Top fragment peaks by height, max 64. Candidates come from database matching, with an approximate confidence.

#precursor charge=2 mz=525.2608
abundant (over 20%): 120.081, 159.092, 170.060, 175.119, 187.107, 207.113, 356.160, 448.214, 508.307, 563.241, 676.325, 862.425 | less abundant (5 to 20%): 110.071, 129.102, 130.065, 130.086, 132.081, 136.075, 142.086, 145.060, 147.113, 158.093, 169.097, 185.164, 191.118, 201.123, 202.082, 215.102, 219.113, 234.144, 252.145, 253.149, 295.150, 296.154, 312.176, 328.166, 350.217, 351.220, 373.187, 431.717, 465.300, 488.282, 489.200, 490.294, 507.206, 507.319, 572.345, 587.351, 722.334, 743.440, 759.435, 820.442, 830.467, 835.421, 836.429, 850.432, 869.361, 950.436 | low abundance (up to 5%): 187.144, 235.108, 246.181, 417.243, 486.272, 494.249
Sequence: VDLSEMEVK
Assignment confidence: high
Precursor error: -3.8 ppm
Share of listed intensity explained: 15%
Backbone bonds with an ion: 4 of 8
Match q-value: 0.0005
Organism: Vibrio cholerae
Neutral mass: 1048.507 Da
Stretches of unproven order: V1-D2, S4-E7
Explained peaks: a2 187.107, y1-H2O 129.102, y1 147.113, y7 isotope 836.429, y7 835.421, y6 722.334, y1-NH3 130.086, b2 215.102, y2 246.181

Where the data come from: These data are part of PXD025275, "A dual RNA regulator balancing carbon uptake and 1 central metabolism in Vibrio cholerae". Origin (species): Vibrio cholerae O1 biovar El Tor str. N16961. The sample: material: cell lysate immunoprecipitate; genotype: wild type with empty vector control; treatment: anti-FLAG pull-down; medium: LB; time: mid-log phase. Digested with trypsin. MS instrument: Q Exactive Plus | fragmentation: HCD.